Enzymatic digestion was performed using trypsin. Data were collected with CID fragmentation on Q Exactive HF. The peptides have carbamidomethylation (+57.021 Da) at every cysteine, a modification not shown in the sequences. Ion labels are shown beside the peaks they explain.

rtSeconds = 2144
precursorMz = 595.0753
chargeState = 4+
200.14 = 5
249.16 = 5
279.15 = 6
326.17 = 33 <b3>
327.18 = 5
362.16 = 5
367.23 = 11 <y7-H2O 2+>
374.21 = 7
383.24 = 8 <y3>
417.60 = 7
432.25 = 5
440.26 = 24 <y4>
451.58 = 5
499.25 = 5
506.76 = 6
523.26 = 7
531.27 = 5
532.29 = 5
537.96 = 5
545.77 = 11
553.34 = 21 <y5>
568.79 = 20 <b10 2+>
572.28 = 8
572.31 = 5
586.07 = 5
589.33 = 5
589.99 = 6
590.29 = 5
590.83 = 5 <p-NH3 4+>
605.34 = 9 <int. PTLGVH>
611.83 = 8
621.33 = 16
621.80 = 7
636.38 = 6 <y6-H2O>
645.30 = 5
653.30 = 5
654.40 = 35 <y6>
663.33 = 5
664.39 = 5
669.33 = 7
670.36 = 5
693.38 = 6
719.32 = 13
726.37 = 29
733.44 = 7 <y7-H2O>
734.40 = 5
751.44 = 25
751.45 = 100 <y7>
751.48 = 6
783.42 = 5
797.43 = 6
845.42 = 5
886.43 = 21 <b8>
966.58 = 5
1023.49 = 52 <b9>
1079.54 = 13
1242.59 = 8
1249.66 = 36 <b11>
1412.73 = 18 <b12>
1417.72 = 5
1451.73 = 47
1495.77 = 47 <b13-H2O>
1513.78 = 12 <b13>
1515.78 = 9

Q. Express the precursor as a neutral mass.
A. 2376.272 Da, the result of (m/z minus 1.00728) times 4.

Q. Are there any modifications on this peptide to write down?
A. No, none to report.

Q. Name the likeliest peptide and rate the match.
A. PLDPVSYNHILYTLPTLGVHK
Estimated confidence: confident